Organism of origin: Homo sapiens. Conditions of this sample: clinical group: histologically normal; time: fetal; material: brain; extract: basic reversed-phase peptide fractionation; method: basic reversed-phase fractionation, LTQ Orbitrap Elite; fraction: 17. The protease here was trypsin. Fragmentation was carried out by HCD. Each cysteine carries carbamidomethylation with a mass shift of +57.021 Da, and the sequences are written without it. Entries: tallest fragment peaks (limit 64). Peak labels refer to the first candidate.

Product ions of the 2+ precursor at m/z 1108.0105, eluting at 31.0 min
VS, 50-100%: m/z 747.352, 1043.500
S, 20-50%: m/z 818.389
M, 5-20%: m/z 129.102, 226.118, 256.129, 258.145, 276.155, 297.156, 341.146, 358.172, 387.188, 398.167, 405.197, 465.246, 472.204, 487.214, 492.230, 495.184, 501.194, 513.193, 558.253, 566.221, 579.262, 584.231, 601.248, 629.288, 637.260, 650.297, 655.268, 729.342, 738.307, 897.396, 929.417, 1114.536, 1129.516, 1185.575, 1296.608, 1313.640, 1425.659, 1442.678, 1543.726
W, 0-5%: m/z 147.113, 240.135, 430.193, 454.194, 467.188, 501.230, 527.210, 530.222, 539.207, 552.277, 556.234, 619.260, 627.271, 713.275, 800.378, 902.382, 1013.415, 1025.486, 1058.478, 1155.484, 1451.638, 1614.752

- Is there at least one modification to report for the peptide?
  Yes, the peptide carries carbamylation on the N-terminus.

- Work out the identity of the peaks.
  147.11  y1
276.16  y2
405.20  y3
492.23  y4
579.26  y5
650.30  y6
747.35  y7
818.39  y8
1043.50  y10
1114.54  y11
1185.58  y12
1313.64  y13
1442.68  y14
1543.73  y15
1614.75  y16
929.42  y19^2
358.17  b3
530.22  b5
902.38  b9
129.10  y1-H2O
258.15  y2-H2O
387.19  y3-H2O
729.34  y7-H2O
800.38  y8-H2O
1025.49  y10-H2O
1296.61  y13-NH3
1425.66  y14-NH3
341.15  b3-NH3
398.17  b4-NH3
513.19  b5-NH3
584.23  b6-NH3
655.27  b7-NH3
1013.42  b10-NH3
1155.48  b12-NH3
1451.64  b15-NH3
897.40  b19-NH3^2
226.12  internal-PQ
240.14  internal-AAP
256.13  internal-PAS
297.16  internal-APQ
430.19  internal-ATEQ
465.25  internal-PQAPA
472.20  internal-PASSE
552.28  internal-PQAPAS
601.25  internal-PASSEE

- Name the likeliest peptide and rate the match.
    [Carbamyl]-KGEGDAATEQAAPQAPASSEEK [0.99]

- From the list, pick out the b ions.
  b3, b5 and b9.

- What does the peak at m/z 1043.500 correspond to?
  The ion y10 accounts for m/z 1043.500: the last 10 residues (PQAPASSEEK), charge 1+.